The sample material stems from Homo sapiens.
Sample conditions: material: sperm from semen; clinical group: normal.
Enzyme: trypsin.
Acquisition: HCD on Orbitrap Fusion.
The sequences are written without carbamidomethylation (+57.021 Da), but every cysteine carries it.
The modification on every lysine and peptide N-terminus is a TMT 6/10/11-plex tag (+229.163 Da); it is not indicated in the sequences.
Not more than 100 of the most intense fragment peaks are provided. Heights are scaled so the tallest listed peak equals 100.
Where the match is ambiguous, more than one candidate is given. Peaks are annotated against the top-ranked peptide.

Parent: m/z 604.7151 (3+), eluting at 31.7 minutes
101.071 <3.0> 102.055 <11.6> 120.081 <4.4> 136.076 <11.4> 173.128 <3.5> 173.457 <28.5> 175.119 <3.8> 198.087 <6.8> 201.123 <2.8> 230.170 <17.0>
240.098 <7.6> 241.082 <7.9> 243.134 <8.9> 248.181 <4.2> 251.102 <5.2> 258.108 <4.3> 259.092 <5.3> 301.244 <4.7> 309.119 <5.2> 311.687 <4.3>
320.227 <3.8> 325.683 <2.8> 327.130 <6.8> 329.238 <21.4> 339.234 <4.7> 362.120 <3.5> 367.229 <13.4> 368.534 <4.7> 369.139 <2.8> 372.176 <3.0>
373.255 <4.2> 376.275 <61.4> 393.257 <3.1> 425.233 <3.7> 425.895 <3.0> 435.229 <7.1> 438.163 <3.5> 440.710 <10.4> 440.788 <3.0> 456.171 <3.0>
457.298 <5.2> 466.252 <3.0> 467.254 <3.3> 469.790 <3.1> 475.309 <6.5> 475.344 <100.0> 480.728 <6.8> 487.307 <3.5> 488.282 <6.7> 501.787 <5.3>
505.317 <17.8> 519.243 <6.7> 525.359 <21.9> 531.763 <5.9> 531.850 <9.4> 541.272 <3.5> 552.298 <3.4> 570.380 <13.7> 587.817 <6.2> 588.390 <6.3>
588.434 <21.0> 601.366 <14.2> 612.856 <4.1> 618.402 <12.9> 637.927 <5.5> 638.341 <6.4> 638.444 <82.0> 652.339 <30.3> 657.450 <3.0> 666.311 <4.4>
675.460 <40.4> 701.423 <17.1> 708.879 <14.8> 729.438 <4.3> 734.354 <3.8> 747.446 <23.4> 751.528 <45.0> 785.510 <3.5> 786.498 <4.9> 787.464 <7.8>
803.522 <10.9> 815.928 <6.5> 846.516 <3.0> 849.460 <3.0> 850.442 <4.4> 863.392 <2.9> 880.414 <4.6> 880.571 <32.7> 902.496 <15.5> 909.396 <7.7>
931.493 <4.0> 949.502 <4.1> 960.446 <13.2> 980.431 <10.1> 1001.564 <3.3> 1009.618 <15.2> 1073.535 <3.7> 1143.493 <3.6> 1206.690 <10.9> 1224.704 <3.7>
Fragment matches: 376.275 y1 | 475.344 y2 | 588.434 y3 | 675.460 y4 | 803.522 y5 | 329.238 b1 | 525.359 b3 | 638.444 b4 | 751.528 b5 | 880.571 b6 | 1009.618 b7 | 1224.704 b9 | 657.450 y4-H2O | 785.510 y5-H2O | 786.498 y5-NH3 | 393.257 y5-H2O++ | 1206.690 b9-H2O | 301.244 a1 | 173.128 internal SI-CO | 201.123 internal SI | 240.098 internal EQ-H2O | 241.082 internal EE-H2O | 243.134 internal LE | 258.108 internal EQ | 259.092 internal EE | 372.176 internal LEE | 101.071 Q immonium | 102.055 E immonium | 230.170 tag ion
ID: VPVLLEEQSIVK - confident
PTMs: only the fixed ones; Elemental formula: C78[13C]8H148N16[15N]2O23; Calculated mass: 1811.1174 Da; Intensity explained: 52%; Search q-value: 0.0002; Protein match: CTP synthase 2 (CTPS2, Q9NRF8); Protein positions: 253-264